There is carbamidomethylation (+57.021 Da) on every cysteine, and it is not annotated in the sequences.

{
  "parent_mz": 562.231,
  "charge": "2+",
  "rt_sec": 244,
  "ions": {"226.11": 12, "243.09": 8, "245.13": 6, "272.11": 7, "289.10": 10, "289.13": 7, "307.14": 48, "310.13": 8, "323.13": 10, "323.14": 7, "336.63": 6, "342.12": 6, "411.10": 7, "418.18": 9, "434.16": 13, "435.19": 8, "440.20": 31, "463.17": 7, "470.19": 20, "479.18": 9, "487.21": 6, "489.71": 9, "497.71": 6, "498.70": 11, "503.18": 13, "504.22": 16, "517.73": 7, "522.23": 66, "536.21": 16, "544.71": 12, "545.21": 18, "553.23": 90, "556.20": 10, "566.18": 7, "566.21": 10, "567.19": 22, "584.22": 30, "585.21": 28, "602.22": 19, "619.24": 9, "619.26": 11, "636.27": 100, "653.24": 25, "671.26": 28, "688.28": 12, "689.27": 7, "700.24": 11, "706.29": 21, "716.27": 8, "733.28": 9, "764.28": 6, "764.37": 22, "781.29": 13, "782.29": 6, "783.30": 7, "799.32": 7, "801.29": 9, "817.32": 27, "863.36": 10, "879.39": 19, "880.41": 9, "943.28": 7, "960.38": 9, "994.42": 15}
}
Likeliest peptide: EDDKNSQCK (very strong, 99%)
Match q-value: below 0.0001
Measured neutral mass: 1122.447 Da
Specificity: one end was not made by the enzyme
Residues the ladder does not order: C8-K9
Annotation: y2 307.14 | y3 435.19 | y4 522.23 | y5 636.27 | y6 764.37 | y7 879.39 | y7(2+) 440.20 | y8 994.42 | y8(2+) 497.71 | b6 689.27 | b7 817.32 | y2-18 289.13 | y3-17 418.18 | y4-18 504.22 | y5-17 619.26 | b4-18 470.19 | b5-18 584.22 | b5-17 585.21 | b6-18 671.26 | b7-18 799.32 | precursor-18(2+) 553.23

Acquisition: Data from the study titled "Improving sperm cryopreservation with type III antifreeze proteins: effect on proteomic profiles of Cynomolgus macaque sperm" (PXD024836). The sample: organism: Macaca fascicularis; material: sperm. The protein sample was treated with trypsin for digestion. Spectra from timsTOF Pro.